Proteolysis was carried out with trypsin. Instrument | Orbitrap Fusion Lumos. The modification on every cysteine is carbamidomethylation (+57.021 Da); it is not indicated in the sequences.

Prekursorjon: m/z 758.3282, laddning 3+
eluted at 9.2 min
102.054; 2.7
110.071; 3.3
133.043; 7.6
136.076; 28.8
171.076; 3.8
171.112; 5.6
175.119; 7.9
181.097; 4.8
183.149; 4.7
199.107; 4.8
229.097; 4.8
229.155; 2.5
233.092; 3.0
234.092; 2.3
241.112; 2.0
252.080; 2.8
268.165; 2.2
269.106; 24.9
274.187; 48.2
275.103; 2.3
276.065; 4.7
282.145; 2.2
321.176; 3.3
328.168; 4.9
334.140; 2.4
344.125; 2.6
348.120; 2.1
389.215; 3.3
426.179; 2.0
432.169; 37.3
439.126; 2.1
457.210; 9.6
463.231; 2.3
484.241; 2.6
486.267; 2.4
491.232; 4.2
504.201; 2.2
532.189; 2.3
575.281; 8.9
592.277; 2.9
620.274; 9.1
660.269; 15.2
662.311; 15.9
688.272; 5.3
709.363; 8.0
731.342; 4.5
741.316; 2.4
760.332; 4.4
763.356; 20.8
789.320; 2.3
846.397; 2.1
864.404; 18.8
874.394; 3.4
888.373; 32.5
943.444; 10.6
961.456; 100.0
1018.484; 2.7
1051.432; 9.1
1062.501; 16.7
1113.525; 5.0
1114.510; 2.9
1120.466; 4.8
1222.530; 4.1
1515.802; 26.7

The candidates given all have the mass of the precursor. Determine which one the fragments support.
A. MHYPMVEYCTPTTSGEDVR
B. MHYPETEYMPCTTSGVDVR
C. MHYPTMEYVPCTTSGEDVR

A, namely MHYPMVEYCTPTTSGEDVR. Match counts for b and y ions: 15 for A, 7 for B and 9 for C.

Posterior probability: 0.99
Peak identities:
ion	m/z
imm E	102.054
imm H	110.071
imm C(cam)	133.043
imm Y	136.076
TP-CO internal	171.112
y1	175.119
TP-H2O internal	181.097
TP internal	199.107
a2	241.112
b2	269.106
y2	274.187
PMV internal	328.168
y3	389.215
b3	432.169
PMVE internal	457.210
YPMV internal	491.232
y5	575.281
PMVEY internal	620.274
b5	660.269
y6	662.311
b6-H2O	741.316
y7	763.356
y8-H2O	846.397
y8	864.404
b7	888.373
y9-H2O	943.444
y9	961.456
b8	1051.432
y10	1062.501
y11	1222.530